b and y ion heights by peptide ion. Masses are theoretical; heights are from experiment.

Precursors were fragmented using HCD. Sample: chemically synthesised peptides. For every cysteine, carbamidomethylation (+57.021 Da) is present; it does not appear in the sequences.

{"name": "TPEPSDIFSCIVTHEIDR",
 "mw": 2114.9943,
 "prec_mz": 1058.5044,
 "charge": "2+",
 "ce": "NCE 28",
 "msms": {"175.119": [11, "y1"],"199.108": [8, "b2"],"290.146": [3, "y2"],"328.150": [12, "b3"],"403.230": [5, "y3"],"425.203": [1, "b4"],"512.235": [2, "b5"],"532.273": [7, "y4"],"627.262": [11, "b6"],"669.331": [10, "y5"],"688.835": [1, "y11++"],"740.346": [9, "b7"],"745.377": [3, "y12++"],"770.379": [18, "y6"],"802.891": [2, "y13++"],"846.406": [1, "y14++"],"869.448": [12, "y7"],"887.415": [4, "b8"],"894.933": [100, "y15++"],"959.454": [27, "y16++"],"974.447": [2, "b9"],"982.532": [5, "y8"],"1007.981": [19, "y17++"],"1134.477": [1, "b10"],"1142.562": [7, "y9"],"1229.594": [15, "y10"],"1247.561": [2, "b11"],"1346.630": [5, "b12"],"1376.663": [18, "y11"],"1447.677": [1, "b13"],"1489.747": [7, "y12"],"1584.736": [1, "b14"],"1604.774": [2, "y13"],"1691.806": [2, "y14"],"1788.859": [7, "y15"],"1917.901": [2, "y16"],"1941.890": [1, "b17"]}}

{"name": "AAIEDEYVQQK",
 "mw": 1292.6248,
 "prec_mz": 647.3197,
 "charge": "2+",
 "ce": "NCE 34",
 "msms": {"143.081": [42, "b2"],"147.113": [68, "y1"],"256.166": [20, "b3"],"275.171": [34, "y2"],"403.230": [42, "y3"],"502.298": [44, "y4"],"665.362": [33, "y5"],"794.404": [43, "y6"],"909.431": [86, "y7"],"1038.474": [100, "y8"]}}

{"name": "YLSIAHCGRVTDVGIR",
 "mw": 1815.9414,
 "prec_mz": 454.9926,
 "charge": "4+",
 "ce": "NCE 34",
 "msms": {"175.119": [23, "y1"],"277.155": [5, "b2"],"280.164": [2, "y5++"],"288.203": [4, "y2"],"345.224": [6, "y3"],"420.217": [2, "b11+++"],"423.888": [31, "y11+++"],"444.293": [44, "y4"],"447.567": [25, "y12+++"],"485.261": [8, "y13+++"],"486.783": [8, "y9++"],"514.272": [20, "y14+++"],"559.320": [3, "y5"],"566.798": [47, "y10++"],"635.328": [45, "y11++"],"670.846": [100, "y12++"],"685.367": [2, "b6"],"727.388": [10, "y13++"],"759.436": [3, "y7"],"770.904": [16, "y14++"]}}

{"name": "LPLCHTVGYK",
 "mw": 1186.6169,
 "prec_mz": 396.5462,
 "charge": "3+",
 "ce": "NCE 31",
 "msms": {"147.113": [48, "y1"],"211.144": [37, "b2"],"284.160": [4, "y5++"],"310.176": [16, "y2"],"352.690": [11, "y6++"],"361.686": [4, "b6++"],"367.198": [47, "y3"],"432.705": [44, "y7++"],"466.266": [32, "y4"],"489.247": [53, "y8++"],"537.774": [100, "y9++"],"567.314": [30, "y5"],"704.373": [37, "y6"],"864.403": [55, "y7"],"977.487": [20, "y8"]}}